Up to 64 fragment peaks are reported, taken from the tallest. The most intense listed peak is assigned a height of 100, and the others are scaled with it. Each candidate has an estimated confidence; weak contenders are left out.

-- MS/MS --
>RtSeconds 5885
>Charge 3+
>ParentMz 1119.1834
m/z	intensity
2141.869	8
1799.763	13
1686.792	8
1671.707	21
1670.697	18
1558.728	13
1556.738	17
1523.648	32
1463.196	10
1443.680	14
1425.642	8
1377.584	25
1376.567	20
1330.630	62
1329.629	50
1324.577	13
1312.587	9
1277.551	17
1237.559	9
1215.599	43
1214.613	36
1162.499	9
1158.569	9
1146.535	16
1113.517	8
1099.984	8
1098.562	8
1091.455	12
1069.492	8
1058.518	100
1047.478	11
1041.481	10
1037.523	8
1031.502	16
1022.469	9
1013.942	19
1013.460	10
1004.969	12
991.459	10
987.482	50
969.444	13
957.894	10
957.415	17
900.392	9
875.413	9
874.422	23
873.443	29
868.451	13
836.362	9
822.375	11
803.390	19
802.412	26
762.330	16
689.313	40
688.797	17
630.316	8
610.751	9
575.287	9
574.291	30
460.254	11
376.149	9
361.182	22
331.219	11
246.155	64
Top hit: VGPDTERIYDDDFFQ(+0.98)NLDGVANALDNVDAR (low, 45%); other (low, 55%)
Precursor neutral mass: 3354.528 Da
Ions assigned: {"246.155": "y2", "361.182": "y3", "460.254": "y4", "574.291": "y5", "689.313": "y6", "802.412": "y7", "873.443": "y8", "987.482": "y9", "1058.518": "y10", "1214.613": "y12", "1329.629": "y13", "1556.738": "y15", "1443.680": "y25^2+", "868.451": "b8", "1031.502": "b9", "1146.535": "b10", "688.797": "b12^2+", "1523.648": "b13", "762.330": "b13^2+", "1799.763": "b15", "900.392": "b15^2+", "957.415": "b16^2+", "1013.942": "b17^2+", "1099.984": "b19^2+", "1277.551": "b23^2+", "1041.481": "y10-NH3", "1312.587": "y13-NH3", "1004.969": "b17-H2O^2+", "1091.455": "b19-NH3^2+", "1113.517": "precursor-NH3^3+", "1330.630": "y13 M+1"}

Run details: Sample organism: Homo sapiens. Recorded for this sample: strain: HEK293; material: cell lysate; extract: GFP-Trap affinity pull-down. The enzyme used for digestion was trypsin. The mass spectrometer used was Q Exactive HF-X, with HCD as the fragmentation method.